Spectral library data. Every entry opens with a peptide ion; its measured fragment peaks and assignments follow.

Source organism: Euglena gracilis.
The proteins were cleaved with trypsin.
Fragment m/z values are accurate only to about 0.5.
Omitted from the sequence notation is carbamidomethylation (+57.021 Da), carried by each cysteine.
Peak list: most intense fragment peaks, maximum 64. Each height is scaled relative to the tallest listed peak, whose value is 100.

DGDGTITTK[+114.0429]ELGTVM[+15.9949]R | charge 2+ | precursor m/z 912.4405
322.13 ; intensité 42 y2,
428.11 ; intensité 26 b5-18,
446.13 ; intensité 40 b5,
456.17 ; intensité 53,
515.26 ; intensité 33,
516.27 ; intensité 62,
559.21 ; intensité 29 b6,
579.27 ; intensité 37 y5,
620.58 ; intensité 28,
628.35 ; intensité 33,
652.98 ; intensité 40,
660.26 ; intensité 36 b7,
665.59 ; intensité 37,
692.34 ; intensité 32,
692.35 ; intensité 41 y6,
706.73 ; intensité 40,
716.27 ; intensité 32,
740.36 ; intensité 41 y12^2+,
740.88 ; intensité 25,
746.70 ; intensité 30,
760.44 ; intensité 26,
768.87 ; intensité 39 y13^2+,
769.39 ; intensité 42,
776.33 ; intensité 33,
785.67 ; intensité 34,
821.39 ; intensité 34,
821.43 ; intensité 36 y7,
822.41 ; intensité 27,
822.42 ; intensité 44,
826.90 ; intensité 32,
852.40 ; intensité 28,
854.38 ; intensité 44,
880.43 ; intensité 37,
880.93 ; intensité 39,
881.43 ; intensité 39,
888.90 ; intensité 31,
894.92 ; intensité 32,
895.86 ; intensité 33,
903.43 ; intensité 100 prec-18^2+,
903.93 ; intensité 31,
903.93 ; intensité 29,
904.43 ; intensité 43,
904.92 ; intensité 32,
904.95 ; intensité 24,
961.19 ; intensité 69,
975.92 ; intensité 41,
985.47 ; intensité 25 b9-18,
995.06 ; intensité 47,
1039.93 ; intensité 33,
1040.22 ; intensité 60,
1066.56 ; intensité 29,
1072.93 ; intensité 64,
1082.28 ; intensité 35,
1101.60 ; intensité 25,
1140.38 ; intensité 49,
1141.54 ; intensité 27,
1164.59 ; intensité 27 y9,
1165.60 ; intensité 60,
1237.52 ; intensité 42,
1240.50 ; intensité 32,
1249.63 ; intensité 29,
1266.66 ; intensité 27,
1268.80 ; intensité 28,
1365.66 ; intensité 42
Certainty: 99%

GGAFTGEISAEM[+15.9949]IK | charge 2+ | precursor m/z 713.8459
288.10 ; intensité 8,
305.12 ; intensité 8 a4,
310.13 ; intensité 15,
333.13 ; intensité 9 b4,
406.18 ; intensité 8 a5,
407.18 ; intensité 9,
407.20 ; intensité 13 y3,
417.16 ; intensité 7 b5-17,
434.18 ; intensité 18 b5,
435.12 ; intensité 7 b5 13C,
470.21 ; intensité 6,
473.18 ; intensité 7 b6-18,
534.23 ; intensité 6,
534.72 ; intensité 10,
536.25 ; intensité 11 y4,
548.24 ; intensité 12,
550.22 ; intensité 9,
579.61 ; intensité 6,
592.24 ; intensité 10 a7,
602.23 ; intensité 24 b7-18,
607.28 ; intensité 27 y5,
614.30 ; intensité 7,
617.27 ; intensité 8,
621.28 ; intensité 17 y11^2+,
621.79 ; intensité 10,
630.32 ; intensité 8,
654.35 ; intensité 6,
682.33 ; intensité 6,
688.31 ; intensité 7,
694.32 ; intensité 82 y6,
695.32 ; intensité 21 y6 13C,
696.32 ; intensité 8,
698.38 ; intensité 7,
704.82 ; intensité 13 prec-18^2+,
704.84 ; intensité 8,
705.33 ; intensité 15,
705.82 ; intensité 27,
706.82 ; intensité 9,
743.40 ; intensité 8,
749.28 ; intensité 8,
763.43 ; intensité 7,
779.15 ; intensité 6,
807.41 ; intensité 67 y7,
808.40 ; intensité 13 y7 13C,
808.43 ; intensité 6,
814.88 ; intensité 6,
824.04 ; intensité 6,
845.07 ; intensité 6,
872.46 ; intensité 9,
873.45 ; intensité 6,
929.47 ; intensité 8,
930.48 ; intensité 6,
936.46 ; intensité 13 y8,
937.46 ; intensité 6 y8 13C,
943.49 ; intensité 8,
956.08 ; intensité 6,
993.48 ; intensité 100 y9,
994.49 ; intensité 29 y9 13C,
994.78 ; intensité 6,
1024.93 ; intensité 6,
1030.52 ; intensité 11,
1030.53 ; intensité 9,
1094.53 ; intensité 54 y10,
1095.54 ; intensité 46 y10 13C
Certainty: 99%

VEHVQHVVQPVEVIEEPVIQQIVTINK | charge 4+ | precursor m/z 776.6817
261.12 ; intensité 23 y2,
283.12 ; intensité 15,
356.11 ; intensité 13,
415.69 ; intensité 14,
461.89 ; intensité 15,
463.25 ; intensité 25,
464.73 ; intensité 15 b8^2+,
465.23 ; intensité 21 b4,
475.26 ; intensité 32 y4,
528.80 ; intensité 23 b9^2+ or y9^2+,
529.26 ; intensité 23,
554.27 ; intensité 14,
574.33 ; intensité 17 y5,
617.97 ; intensité 16,
626.86 ; intensité 64 b11^2+ or y11^2+,
627.32 ; intensité 24,
627.36 ; intensité 37,
650.32 ; intensité 15,
673.87 ; intensité 13,
683.38 ; intensité 15,
684.01 ; intensité 14,
687.42 ; intensité 22 y6,
691.84 ; intensité 22,
691.86 ; intensité 16,
692.84 ; intensité 13,
716.30 ; intensité 17,
740.88 ; intensité 80 b13^2+,
741.38 ; intensité 55,
742.38 ; intensité 20,
772.36 ; intensité 21 prec-18^4+,
774.18 ; intensité 15,
779.35 ; intensité 13,
779.40 ; intensité 16,
796.97 ; intensité 17,
797.42 ; intensité 31 b14^2+,
797.93 ; intensité 16,
799.43 ; intensité 22,
815.48 ; intensité 45 y7,
861.95 ; intensité 32 y15^2+ or b15^2+,
862.44 ; intensité 45,
919.23 ; intensité 15,
926.46 ; intensité 100 y16^2+ or b16^2+,
926.48 ; intensité 17,
926.97 ; intensité 65,
927.47 ; intensité 24,
929.50 ; intensité 17,
934.74 ; intensité 14,
943.54 ; intensité 92 y8,
944.55 ; intensité 18 y8 13C,
954.01 ; intensité 13,
976.01 ; intensité 19 y17^2+,
1024.53 ; intensité 18 b18^2+ or y18^2+,
1024.54 ; intensité 16,
1024.56 ; intensité 20,
1025.02 ; intensité 22,
1025.54 ; intensité 22,
1056.54 ; intensité 26,
1056.64 ; intensité 28 y9,
1056.65 ; intensité 16,
1057.64 ; intensité 17,
1075.53 ; intensité 16,
1081.07 ; intensité 20 b19^2+,
1082.06 ; intensité 13,
1216.98 ; intensité 16
Certainty: 99%